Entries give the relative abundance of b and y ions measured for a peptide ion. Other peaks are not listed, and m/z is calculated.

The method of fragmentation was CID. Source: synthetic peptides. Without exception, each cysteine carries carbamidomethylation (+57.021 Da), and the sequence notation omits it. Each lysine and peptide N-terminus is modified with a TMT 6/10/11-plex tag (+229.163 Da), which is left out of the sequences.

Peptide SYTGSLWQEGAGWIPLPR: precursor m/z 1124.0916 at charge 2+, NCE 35
480.266 171 b2
482.309 609 y4
581.313 195 b3
595.393 219 y5
612.330 49 y11^2
638.335 171 b4
705.370 49 y12^2
725.367 487 b5
761.912 49 y13^2
781.472 122 y6
805.428 49 y14^2
838.451 877 b6
884.462 49 y16^2
909.531 195 y8
965.994 97 y17^2
966.552 999 y9
1024.530 439 b7
1095.595 999 y10
1152.589 341 b8
1223.653 463 y11
1281.631 536 b9
1338.653 244 b10
1409.732 877 y12
1466.711 244 b12
1522.817 268 y13
1609.849 171 y14
1652.791 317 b13
1666.870 341 y15
1765.875 463 b14
1767.918 292 y16
1930.981 97 y17
1976.011 73 b16

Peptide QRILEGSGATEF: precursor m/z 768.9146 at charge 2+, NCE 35
358.229 30 b1
396.177 20 y3
463.785 30 b6^2
467.214 30 y4
507.301 70 b7^2
514.330 60 b2
535.811 180 b8^2
571.330 320 b9^2
590.304 10 y11^2
611.267 20 y6
621.854 310 b10^2
627.414 40 b3
668.289 70 y7
686.375 999 b11^2
740.498 110 b4
797.331 20 y8
869.541 260 b5
910.415 20 y9
926.562 50 b6
1013.594 60 b7
1070.616 60 b8
1141.653 170 b9
1179.600 40 y11
1242.700 80 b10
1371.743 30 b11

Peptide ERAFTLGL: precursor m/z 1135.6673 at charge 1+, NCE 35
359.213 40 b1
515.314 170 b2
586.351 50 b3
733.419 130 b4
777.462 999 y7
834.467 80 b5
947.551 180 b6
1004.573 390 b7

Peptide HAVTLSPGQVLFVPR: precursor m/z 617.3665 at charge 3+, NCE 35
269.171 20 b3^2
272.172 240 y2
319.695 100 b4^2
367.229 180 b1
371.240 280 y3
376.237 180 b5^2
419.753 569 b6^2
429.763 20 y7^2
438.266 50 b2
458.274 20 y8^2
468.279 370 b7^2
496.790 50 b8^2
506.801 999 y9^2
518.309 470 y4
537.335 200 b3
550.317 230 y10^2
560.819 440 b9^2
606.859 30 y11^2
631.393 629 y5
638.382 110 b4
657.382 50 y12^2
666.896 819 b11^2
730.461 220 y6
740.430 719 b12^2
742.435 20 y14^2
751.466 290 b5
789.964 769 b13^2
838.498 789 b6
858.520 60 y7
915.541 170 y8
935.551 50 b7
992.573 20 b8
1012.594 509 y9
1099.626 80 y10
1120.631 10 b9

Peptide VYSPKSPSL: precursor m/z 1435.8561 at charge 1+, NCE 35
492.302 60 b2
579.334 120 b3
760.477 30 y5
857.529 929 y6
944.561 400 y7
1033.645 659 b5
1107.625 559 y8
1120.677 999 b6
1217.729 10 b7
1304.761 200 b8

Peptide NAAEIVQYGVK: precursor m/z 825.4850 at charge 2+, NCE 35
344.213 250 b1
376.276 460 y1
415.250 240 b2
475.344 100 y2
486.287 250 b3
532.366 559 y3
615.330 999 b4
695.429 549 y4
728.414 939 b5
827.482 80 b6
922.556 679 y6
955.541 480 b7
1035.640 340 y7
1118.604 320 b8
1164.683 240 y8
1175.626 190 b9
1235.720 220 y9
1274.694 210 b10
1306.757 170 y10

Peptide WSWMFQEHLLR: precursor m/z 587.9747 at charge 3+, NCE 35
175.119 45 y1
269.677 136 y4^2
288.203 159 y2
334.198 23 y5^2
398.227 45 y6^2
401.287 272 y3
416.250 68 b1
471.761 272 y7^2
503.282 159 b2
537.282 182 y8^2
538.346 590 y4
630.321 45 y9^2
667.389 772 y5
673.837 68 y10^2
681.319 386 b8^2
689.361 568 b3
737.861 295 b9^2
794.403 227 b10^2
795.447 590 y6
820.401 999 b4
942.516 295 y7
967.470 227 b5
1073.556 23 y8
1095.528 68 b6
1224.571 91 b7

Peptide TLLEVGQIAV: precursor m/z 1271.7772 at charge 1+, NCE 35
444.302 40 b2
557.386 80 b3
686.429 290 b4
785.497 300 b5
842.518 130 b6
970.577 619 b7
1083.661 999 b8
1154.698 599 b9

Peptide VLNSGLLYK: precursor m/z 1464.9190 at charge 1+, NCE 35
442.323 30 b2
539.339 210 y2
556.366 100 b3
643.398 120 b4
652.423 200 y3
700.419 290 b5
765.507 70 y4
813.503 639 b6
822.529 150 y5
909.561 280 y6
926.587 999 b7
1023.604 290 y7
1089.651 819 b8
1136.688 579 y8

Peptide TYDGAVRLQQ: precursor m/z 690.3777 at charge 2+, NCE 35
331.218 50 b1
388.219 10 y3
494.281 50 b2
496.772 170 b7^2
544.320 70 y4
553.314 40 b8^2
609.308 999 b3
617.343 380 b9^2
643.389 50 y5
666.330 50 b4
714.426 20 y6
737.367 160 b5
771.447 989 y7
836.435 100 b6
886.474 100 y8
992.536 20 b7
1049.537 130 y9
1105.620 10 b8
1233.679 10 b9

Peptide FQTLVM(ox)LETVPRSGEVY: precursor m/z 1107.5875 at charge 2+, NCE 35
377.239 83 b1
505.297 166 b2
606.345 250 b3
719.429 500 b4
807.400 999 y7
818.497 666 b5
906.468 250 y8
965.533 166 b6
967.516 250 b15^2
1007.516 583 y9
1017.051 166 b16^2
1078.617 166 b7
1136.558 250 y10
1207.659 250 b8
1249.642 333 y11
1308.707 166 b9
1396.678 250 y12
1407.776 83 b10
1495.746 166 y13
1709.878 83 y15

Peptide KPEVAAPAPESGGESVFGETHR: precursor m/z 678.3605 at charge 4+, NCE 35
294.218 10 b1^2
312.178 10 y2
373.683 60 y6^2
407.265 30 b3^2
413.226 50 y3
423.217 10 y7^2
456.800 20 b4^2
466.733 40 y8^2
492.318 40 b5^2
527.837 240 b6^2
531.254 20 y9^2
542.268 40 y4
559.765 30 y10^2
576.363 50 b7^2
587.428 50 b1
588.276 50 y11^2
599.290 260 y5
600.283 80 y18^3
611.882 999 b8^2
631.792 50 y12^2
660.408 20 b9^2
724.929 370 b10^2
744.839 80 y14^2
746.358 450 y6
768.445 120 b11^2
796.956 140 b12^2
825.467 120 b13^2
828.884 30 y16^2
845.426 80 y7
846.108 70 b21^3
864.403 10 y17^2
889.988 120 b14^2
932.458 100 y8
933.504 150 b15^2
983.629 70 b5
1054.666 30 b6
1056.573 20 b17^2
1061.501 10 y9
1062.503 30 y21^2
1118.522 20 y10
1175.544 20 y11
1200.128 20 b20^2
1222.756 20 b8
1262.576 10 y12

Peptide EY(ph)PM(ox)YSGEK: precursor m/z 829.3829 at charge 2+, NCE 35
359.213 450 b1
376.276 779 y1
505.318 150 y2
528.765 10 y7^2
562.340 440 y3
602.242 999 b2
649.372 500 y4
650.280 190 y8^2
699.295 60 b3
812.435 310 y5
846.331 70 b4
959.471 40 y6
1009.394 220 b5
1056.523 719 y7
1096.426 30 b6
1153.447 40 b7
1282.490 440 b8
1299.553 180 y8